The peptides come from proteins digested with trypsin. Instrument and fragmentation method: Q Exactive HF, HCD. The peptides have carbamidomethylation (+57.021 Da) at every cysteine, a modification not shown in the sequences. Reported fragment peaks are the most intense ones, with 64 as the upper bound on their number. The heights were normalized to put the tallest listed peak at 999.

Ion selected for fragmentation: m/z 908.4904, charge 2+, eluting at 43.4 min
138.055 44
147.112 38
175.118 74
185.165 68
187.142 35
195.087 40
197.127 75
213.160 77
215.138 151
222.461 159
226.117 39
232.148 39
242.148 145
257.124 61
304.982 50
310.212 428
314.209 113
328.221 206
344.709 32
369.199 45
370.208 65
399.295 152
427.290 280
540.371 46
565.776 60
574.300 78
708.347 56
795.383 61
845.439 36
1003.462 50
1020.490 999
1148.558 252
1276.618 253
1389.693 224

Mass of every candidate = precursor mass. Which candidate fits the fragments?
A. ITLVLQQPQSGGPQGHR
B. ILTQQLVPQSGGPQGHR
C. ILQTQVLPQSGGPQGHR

A = ITLVLQQPQSGGPQGHR. The number of matched b and y ions is 12 for A, 6 for B and 5 for C.

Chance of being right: 99%
Annotated peaks: y1 = 175.118 | internal LV-CO = 185.165 | a2 = 187.142 | internal GH = 195.087 | b2-H2O = 197.127 | internal LV = 213.160 | b2 = 215.138 | internal QP = 226.117 | internal LQ = 242.148 | internal QQ = 257.124 | b3-H2O = 310.212 | internal TLV = 314.209 | b3 = 328.221 | y3 = 369.199 | internal LQQ = 370.208 | a4 = 399.295 | b4 = 427.290 | b5 = 540.371 | y11-H2O++ = 565.776 | y7 = 708.347 | y8 = 795.383 | y10-NH3 = 1003.462 | y10 = 1020.490 | y11 = 1148.558 | y12 = 1276.618 | y13 = 1389.693